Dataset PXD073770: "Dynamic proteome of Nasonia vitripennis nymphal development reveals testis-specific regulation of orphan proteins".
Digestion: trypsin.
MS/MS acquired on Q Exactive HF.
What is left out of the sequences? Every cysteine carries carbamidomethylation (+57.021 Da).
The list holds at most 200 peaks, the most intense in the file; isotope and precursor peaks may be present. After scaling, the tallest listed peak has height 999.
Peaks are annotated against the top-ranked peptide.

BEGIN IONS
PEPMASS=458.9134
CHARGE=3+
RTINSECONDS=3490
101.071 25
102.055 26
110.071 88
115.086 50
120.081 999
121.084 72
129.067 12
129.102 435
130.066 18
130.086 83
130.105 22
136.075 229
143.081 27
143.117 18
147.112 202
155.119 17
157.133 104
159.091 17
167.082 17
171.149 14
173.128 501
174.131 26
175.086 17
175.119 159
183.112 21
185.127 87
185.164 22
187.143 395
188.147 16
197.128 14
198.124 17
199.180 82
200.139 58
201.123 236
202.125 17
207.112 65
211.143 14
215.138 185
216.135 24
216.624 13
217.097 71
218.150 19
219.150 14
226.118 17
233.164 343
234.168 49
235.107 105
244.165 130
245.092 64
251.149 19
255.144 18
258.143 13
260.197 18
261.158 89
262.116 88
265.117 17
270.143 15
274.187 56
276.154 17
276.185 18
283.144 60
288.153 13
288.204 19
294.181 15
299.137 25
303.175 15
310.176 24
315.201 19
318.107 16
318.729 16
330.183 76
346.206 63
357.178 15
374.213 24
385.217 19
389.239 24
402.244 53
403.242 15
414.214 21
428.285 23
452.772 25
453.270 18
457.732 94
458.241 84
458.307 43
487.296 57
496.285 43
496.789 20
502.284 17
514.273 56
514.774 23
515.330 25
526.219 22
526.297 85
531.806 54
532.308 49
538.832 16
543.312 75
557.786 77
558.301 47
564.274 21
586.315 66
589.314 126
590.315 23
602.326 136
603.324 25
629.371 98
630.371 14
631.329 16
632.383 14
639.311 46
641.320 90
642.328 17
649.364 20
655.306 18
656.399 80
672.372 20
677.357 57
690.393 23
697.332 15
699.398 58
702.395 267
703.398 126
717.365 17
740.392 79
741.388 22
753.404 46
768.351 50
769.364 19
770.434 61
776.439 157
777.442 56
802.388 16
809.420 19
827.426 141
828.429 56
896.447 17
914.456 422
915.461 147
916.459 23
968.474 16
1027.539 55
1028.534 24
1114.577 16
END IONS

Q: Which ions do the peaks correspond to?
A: 102.06: imm. E, 110.07: imm. H, 120.08: imm. F, 121.08: imm. F+i, 129.10: y1-H2O, 130.07: y2-NH3^2, 130.09: y1-NH3, 130.11: y1-H2O+i, 147.11: y1, 233.16: a2, 234.17: a2+i, 258.14: y2-H2O, 261.16: b2, 270.14: int SLS-H2O, 276.15: y2, 288.15: int SLS, 330.18: b3-H2O, 389.24: y3, 414.21: y7^2, 514.27: y9^2, 514.77: y9^2+i, 526.30: y4, 557.79: y10^2, 631.33: y11^2, 641.32: y5, 642.33: y5+i, 740.39: y6, 741.39: y6+i, 809.42: y7-H2O, 827.43: y7, 828.43: y7+i, 896.45: y8-H2O, 914.46: y8, 915.46: y8+i, 916.46: y8+2i, 968.47: b9-H2O, 1027.54: y9, 1028.53: y9+i, 1114.58: y10

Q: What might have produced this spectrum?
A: IFSLSSVDHLEK
Confidence in the match: 99%
Looks chimeric with: FNIDLAPK [z=2] - 244.17: y2, 262.12: b2, 315.20: y3, 428.29: y4, 543.31: y5, 656.40: y6, 770.43: y7